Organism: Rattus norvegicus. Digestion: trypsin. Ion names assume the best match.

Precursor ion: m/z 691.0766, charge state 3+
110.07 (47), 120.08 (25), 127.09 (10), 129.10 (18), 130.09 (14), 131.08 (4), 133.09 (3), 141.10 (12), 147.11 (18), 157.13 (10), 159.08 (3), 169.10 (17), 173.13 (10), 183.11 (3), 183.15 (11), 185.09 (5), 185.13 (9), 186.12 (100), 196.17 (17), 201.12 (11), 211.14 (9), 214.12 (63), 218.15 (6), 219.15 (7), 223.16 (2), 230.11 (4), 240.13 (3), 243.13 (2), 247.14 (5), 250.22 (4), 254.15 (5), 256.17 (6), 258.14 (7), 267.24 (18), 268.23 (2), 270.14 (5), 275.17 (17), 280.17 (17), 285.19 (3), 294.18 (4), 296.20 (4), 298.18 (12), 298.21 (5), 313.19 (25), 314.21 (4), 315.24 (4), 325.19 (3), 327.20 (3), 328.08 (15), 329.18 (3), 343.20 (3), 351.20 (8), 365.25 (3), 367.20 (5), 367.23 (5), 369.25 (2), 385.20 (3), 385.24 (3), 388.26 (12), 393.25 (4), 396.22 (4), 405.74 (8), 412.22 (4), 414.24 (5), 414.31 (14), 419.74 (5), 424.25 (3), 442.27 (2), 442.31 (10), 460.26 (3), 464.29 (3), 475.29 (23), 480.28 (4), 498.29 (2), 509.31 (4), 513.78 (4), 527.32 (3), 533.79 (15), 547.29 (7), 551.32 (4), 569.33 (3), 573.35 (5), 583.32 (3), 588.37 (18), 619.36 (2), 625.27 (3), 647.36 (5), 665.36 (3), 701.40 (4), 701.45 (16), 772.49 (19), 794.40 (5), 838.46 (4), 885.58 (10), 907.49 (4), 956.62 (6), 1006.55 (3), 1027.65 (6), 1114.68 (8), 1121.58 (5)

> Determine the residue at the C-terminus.
K, that is, lysine.

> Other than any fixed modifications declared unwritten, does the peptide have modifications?
No, there is none to report.

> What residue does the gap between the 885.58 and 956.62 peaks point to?
Delta = 71.04; match: alanine (A) (residue mass 71.04).

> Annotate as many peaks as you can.
186.12 [a2], 214.12 [b2], 313.19 [b3], 120.08 [imm F], 475.29 [y5], 772.49 [y8], 588.37 [y6], 147.11 [y1], 129.10 [y1-H2O], 275.17 [y3], 280.17 [int(SPL-H2O)], 701.45 [y7], 130.09 [y1-NH3], 388.26 [y4], 298.18 [int(SPL)], 183.15 [int(PL-CO)], 201.12 [y2-NH3], 157.13 [int(AL-CO)], 885.58 [y9], 185.13 [int(AL)], 211.14 [int(PL)], 1114.68 [y12], 547.29 [b5], 219.15 [int(VF-CO)], 258.14 [y3-NH3], 1027.65 [y11], 956.62 [y10], 218.15 [y2], 256.17 [int(AAL)], 185.09 [int(SP)], 247.14 [int(VF)], 298.21 [int(LAI)], 230.11 [int(SAA)], 296.20 [int(LSI-H2O)], 314.21 [int(LSI)], 131.08 [int(SA-CO)], 159.08 [int(SA)], 343.20 [int(ISAA)], 329.18 [int(SLGA)], 327.20 [int(AALA)], 460.26 [b4], 385.24 [int(AILS)], 285.19 [a3], 569.33 [int(PLSISA)], 369.25 [int(ALAI)], 498.29 [int(PLSIS)]

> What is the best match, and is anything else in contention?
NVVFSPLSISAALAILSLGAK (prob. 0.99)